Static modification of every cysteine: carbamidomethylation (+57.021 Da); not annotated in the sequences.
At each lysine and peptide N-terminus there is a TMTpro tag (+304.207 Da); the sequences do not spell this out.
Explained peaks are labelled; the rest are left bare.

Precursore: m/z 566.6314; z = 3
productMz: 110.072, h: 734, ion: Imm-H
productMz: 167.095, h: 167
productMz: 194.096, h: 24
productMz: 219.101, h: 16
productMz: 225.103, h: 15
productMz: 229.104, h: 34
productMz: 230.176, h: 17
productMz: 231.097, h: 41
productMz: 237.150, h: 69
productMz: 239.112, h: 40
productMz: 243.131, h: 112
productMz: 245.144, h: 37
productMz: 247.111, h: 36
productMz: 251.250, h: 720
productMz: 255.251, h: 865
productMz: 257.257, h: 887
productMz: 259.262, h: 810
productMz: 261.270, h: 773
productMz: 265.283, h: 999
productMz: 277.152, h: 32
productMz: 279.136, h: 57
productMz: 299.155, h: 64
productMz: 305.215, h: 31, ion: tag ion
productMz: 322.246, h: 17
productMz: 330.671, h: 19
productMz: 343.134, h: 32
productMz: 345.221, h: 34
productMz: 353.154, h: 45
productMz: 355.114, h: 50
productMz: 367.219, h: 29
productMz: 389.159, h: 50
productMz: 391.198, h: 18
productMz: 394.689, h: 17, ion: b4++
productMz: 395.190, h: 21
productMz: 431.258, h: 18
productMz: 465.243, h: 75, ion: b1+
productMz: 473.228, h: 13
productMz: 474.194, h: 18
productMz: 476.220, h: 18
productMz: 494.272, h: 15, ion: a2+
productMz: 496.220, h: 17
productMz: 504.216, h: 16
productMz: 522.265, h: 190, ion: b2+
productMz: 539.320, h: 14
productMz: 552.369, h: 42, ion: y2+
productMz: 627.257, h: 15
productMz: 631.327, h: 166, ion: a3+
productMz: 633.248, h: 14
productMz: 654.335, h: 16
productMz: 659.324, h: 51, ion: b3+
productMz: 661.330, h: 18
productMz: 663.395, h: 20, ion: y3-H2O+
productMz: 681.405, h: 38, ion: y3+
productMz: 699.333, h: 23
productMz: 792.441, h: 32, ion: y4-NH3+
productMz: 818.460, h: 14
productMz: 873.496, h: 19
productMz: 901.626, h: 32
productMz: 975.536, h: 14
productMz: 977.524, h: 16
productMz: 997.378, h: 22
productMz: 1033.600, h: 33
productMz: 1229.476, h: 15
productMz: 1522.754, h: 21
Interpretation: CGHETQETK
Estimated confidence: firm
Elemental formula: C58[13C]14H118N16[15N]4O24S
Theoretical neutral mass: 1696.8700 Da
Error: +1.4 ppm
Intensity explained: 18%
Backbone bonds with an ion: 6 of 8
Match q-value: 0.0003

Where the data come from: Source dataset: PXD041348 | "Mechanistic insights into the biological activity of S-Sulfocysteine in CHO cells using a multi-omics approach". The sample is from Cricetulus griseus. Conditions of this sample: run type: fraction series; strain: CHO-K1 GS; material: cells; extract: tryptic peptides, high pH reversed-phase fraction; fraction: fraction 1. Proteins were digested with trypsin. Data acquired on timsTOF Pro.